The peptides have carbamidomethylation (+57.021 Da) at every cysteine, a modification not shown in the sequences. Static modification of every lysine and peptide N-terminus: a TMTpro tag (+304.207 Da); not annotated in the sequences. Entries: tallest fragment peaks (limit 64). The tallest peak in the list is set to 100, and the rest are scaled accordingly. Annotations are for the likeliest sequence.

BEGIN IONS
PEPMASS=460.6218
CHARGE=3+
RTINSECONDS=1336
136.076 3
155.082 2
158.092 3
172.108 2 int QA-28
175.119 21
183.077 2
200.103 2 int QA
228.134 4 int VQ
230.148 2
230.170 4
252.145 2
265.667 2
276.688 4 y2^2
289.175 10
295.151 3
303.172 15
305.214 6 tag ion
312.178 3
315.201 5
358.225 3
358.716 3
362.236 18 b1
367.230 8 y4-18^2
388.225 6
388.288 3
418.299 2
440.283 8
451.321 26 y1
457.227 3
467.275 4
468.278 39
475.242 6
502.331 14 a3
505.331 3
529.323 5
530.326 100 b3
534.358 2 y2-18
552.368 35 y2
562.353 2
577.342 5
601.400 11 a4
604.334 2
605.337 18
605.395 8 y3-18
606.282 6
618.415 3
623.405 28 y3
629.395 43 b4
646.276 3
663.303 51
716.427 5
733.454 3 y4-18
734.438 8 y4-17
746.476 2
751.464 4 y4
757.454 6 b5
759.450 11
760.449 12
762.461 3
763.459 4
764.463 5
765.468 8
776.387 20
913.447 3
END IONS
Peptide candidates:
1. GPAVQATK (confident)
PTMs: only the fixed ones | Molecular formula: C49[13C]14H108N12[15N]4O17 | Calculated mass: 1378.8429 Da | Precursor mass error: +0.5 ppm | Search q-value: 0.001 | Protein: Unconventional myosin-VI (Myo6, Q64331) | Location: 1037-1044 | Order not shown by the fragments: P2-A3
Probable second peptide in the scan: YHLGMYHR [z=3] - 175.119 is y1, 312.178 is y2, 475.242 is y3, 605.337 is b2, 606.282 is y4, 663.303 is y5, 776.387 is y6, 913.447 is y7

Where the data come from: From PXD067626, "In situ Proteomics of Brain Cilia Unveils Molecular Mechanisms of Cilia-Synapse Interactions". Biological source: Mus musculus. Conditions of this sample: extract: streptavidin-enriched biotinylated proteins; fraction: fraction 8. Proteins were cut into peptides with trypsin. Ions fragmented via HCD.